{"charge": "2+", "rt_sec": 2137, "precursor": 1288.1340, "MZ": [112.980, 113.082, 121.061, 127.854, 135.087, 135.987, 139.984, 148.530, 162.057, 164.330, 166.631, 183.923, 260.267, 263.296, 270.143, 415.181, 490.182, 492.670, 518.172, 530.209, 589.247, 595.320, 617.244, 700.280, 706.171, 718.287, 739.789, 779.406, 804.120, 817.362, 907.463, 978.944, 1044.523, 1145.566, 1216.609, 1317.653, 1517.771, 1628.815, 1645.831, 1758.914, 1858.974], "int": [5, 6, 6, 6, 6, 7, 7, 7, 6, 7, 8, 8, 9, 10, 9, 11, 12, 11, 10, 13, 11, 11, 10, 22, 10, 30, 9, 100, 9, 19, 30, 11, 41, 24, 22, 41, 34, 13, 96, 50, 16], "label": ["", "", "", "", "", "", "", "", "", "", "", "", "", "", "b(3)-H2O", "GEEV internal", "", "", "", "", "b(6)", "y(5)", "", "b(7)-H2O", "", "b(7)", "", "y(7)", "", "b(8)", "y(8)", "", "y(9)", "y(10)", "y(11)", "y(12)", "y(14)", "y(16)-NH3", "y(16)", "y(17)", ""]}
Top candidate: VTSDGEEVIGATVTATHQPSGTVYR, 0.99
Elemental formula: C109H175N31O41
Theoretical neutral mass: 2574.2562 Da
Mass error: -1.1 ppm
Share of listed intensity explained: 73%
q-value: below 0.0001
Observed mass: 2574.253 Da
Residues whose order the peaks leave open: V1-E6, G10-A11, T12-V13, P19-S20, G21-R25

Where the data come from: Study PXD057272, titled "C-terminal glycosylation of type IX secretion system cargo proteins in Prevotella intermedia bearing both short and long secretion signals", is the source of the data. The origin of the sample is Prevotella intermedia ATCC 25611 = DSM 20706. Experimental condition: strain: ATCC 25611; medium: brain-heart infusion and tryptic soy broth with hemin, vitamin K and cysteine; time: 24 h growth. Digestion was done with trypsin. The instrument used was Orbitrap Fusion Lumos.